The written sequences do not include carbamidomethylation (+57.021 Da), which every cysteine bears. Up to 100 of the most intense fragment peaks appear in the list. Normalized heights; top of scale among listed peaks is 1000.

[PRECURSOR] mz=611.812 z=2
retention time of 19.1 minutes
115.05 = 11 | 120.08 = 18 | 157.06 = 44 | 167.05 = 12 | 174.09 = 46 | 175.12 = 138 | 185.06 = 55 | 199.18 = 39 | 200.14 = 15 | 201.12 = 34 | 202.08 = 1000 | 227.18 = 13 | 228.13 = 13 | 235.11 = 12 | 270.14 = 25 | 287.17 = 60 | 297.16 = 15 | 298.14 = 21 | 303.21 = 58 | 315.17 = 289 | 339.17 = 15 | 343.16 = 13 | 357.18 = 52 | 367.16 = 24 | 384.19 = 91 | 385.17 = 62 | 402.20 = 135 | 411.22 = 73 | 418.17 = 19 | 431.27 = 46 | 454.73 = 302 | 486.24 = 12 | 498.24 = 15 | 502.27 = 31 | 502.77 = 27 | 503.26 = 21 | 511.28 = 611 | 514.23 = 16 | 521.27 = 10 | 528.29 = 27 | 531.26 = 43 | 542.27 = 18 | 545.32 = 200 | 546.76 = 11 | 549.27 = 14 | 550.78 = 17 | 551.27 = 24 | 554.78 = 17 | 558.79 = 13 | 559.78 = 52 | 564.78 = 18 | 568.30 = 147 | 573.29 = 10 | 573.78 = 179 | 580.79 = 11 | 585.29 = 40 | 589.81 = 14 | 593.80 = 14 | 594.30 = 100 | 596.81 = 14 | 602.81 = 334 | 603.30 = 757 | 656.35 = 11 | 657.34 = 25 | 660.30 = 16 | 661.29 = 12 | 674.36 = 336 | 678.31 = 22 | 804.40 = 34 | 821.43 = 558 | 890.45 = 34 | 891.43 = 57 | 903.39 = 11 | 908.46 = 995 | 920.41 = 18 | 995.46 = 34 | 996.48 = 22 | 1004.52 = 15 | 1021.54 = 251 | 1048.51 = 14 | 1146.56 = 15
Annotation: 175.12 y1, 303.21 y2, 431.27 y3, 545.32 y4, 674.36 y5, 821.43 y6, 411.22 y6++, 908.46 y7, 454.73 y7++, 1021.54 y8, 511.28 y8++, 568.30 y9++, 202.08 b2, 315.17 b3, 402.20 b4, 549.27 b5, 678.31 b6, 920.41 b8, 1048.51 b9, 528.29 y4-NH3, 656.35 y5-H2O, 804.40 y6-NH3, 890.45 y7-H2O, 891.43 y7-NH3, 1004.52 y8-NH3, 502.27 y8-H2O++, 502.77 y8-NH3++, 559.78 y9-NH3++, 185.06 b2-NH3, 297.16 b3-H2O, 298.14 b3-NH3, 384.19 b4-H2O, 385.17 b4-NH3, 531.26 b5-H2O, 660.30 b6-H2O, 661.29 b6-NH3, 903.39 b8-NH3, 174.09 a2, 287.17 a3, 602.81 parent-H2O++, 603.30 parent-NH3++, 200.14 internal-NL-CO, 201.12 internal-LS, 228.13 internal-NL, 235.11 internal-SF, 120.08 immonium F
Rank 1: SNLSFENQKR
Assignment confidence: confident
Monoisotopic mass: 1221.6102 Da | Matched intensity: 88% | Bonds covered: 9 of 9 | Neutral mass: 1221.609 Da | Order not fixed by the main ion series: none

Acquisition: Fragmentation was carried out by HCD. These are synthetic peptides, not a digest.